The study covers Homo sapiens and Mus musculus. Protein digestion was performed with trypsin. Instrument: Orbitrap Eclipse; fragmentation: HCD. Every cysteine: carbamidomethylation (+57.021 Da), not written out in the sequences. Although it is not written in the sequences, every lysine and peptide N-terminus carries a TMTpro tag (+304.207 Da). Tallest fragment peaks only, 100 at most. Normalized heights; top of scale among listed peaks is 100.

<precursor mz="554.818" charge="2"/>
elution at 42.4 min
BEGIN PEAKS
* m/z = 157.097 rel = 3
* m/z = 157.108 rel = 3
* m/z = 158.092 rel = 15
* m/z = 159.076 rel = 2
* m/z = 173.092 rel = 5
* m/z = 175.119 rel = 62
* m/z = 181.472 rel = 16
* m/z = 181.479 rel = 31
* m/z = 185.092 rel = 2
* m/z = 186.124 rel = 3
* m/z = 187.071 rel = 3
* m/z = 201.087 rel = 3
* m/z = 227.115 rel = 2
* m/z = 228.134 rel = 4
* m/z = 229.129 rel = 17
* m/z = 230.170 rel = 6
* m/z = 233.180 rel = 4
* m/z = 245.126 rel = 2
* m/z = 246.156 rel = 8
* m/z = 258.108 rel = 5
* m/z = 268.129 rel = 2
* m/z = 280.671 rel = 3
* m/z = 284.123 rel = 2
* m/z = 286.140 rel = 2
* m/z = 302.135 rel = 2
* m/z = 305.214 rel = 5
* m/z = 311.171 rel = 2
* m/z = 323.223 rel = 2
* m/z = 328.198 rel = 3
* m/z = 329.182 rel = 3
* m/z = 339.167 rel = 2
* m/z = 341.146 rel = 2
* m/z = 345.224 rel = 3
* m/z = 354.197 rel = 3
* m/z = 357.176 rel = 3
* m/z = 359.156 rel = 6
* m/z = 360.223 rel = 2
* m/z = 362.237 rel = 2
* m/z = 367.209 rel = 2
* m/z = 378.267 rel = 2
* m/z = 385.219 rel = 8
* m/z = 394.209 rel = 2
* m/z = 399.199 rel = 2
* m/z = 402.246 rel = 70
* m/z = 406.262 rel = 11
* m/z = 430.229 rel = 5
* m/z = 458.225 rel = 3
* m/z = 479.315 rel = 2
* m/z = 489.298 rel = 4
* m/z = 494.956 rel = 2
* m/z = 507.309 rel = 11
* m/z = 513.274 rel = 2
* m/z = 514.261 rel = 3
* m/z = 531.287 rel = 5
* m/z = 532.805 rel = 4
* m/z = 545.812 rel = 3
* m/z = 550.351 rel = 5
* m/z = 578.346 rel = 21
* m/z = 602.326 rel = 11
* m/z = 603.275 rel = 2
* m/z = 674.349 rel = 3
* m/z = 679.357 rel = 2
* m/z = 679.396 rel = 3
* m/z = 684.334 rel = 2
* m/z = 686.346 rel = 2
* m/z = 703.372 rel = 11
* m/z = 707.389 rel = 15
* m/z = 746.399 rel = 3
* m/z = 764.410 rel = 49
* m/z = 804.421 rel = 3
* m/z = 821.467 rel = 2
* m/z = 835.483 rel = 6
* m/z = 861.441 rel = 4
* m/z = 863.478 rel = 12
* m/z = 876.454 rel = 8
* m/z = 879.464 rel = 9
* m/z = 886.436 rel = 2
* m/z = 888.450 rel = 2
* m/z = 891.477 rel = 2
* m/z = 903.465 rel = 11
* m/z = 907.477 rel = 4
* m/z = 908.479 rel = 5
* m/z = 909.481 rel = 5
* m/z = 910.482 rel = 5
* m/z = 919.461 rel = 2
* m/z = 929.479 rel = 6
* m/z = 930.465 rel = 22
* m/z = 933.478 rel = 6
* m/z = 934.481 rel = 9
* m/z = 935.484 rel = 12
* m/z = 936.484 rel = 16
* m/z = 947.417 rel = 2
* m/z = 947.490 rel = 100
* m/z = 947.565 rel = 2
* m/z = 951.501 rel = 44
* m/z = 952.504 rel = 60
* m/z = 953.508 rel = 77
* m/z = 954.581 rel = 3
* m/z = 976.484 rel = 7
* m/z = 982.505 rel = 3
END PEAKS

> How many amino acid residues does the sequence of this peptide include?
8 residues long.

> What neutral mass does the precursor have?
1107.621 Da; that is (m/z − 1.00728) times 2.

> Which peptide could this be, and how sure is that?
#1 TTAEGVAR | 0.99

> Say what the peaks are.
  175.119 y(1) +R
  246.156 y(2) +A
  345.224 y(3) +V
  402.246 y(4) +G
  531.287 y(5) +E
  602.326 y(6) +A
  703.372 y(7) +T
  406.262 b(1) +T
  507.309 b(2) +T
  578.346 b(3) +A
  707.389 b(4) +E
  764.410 b(5) +G
  863.478 b(6) +V
  157.108 y(1)-H2O
  158.092 y(1)-NH3
  229.129 y(2)-NH3
  328.198 y(3)-NH3
  385.219 y(4)-NH3
  513.274 y(5)-H2O
  514.261 y(5)-NH3
  686.346 y(7)-NH3
  489.298 b(2)-H2O
  746.399 b(5)-H2O
  378.267 a(1)
  479.315 a(2)
  550.351 a(3)
  679.396 a(4)
  835.483 a(6)
  545.812 precursor-H2O 2+
  228.134 int. GVA
  258.108 int. AEG
  268.129 int. EGV-H2O
  284.123 int. TAE-H2O
  286.140 int. EGV
  302.135 int. TAE
  357.176 int. AEGV
  359.156 int. TAEG
  305.214 cleaved tag

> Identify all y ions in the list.
y1, y2, y3, y4, y5, y6 and y7.

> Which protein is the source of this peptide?
Glutamate receptor 2 (GRIA2, P42262, Homo sapiens), residues 706 to 713; it is shared, with other genes numbering 4.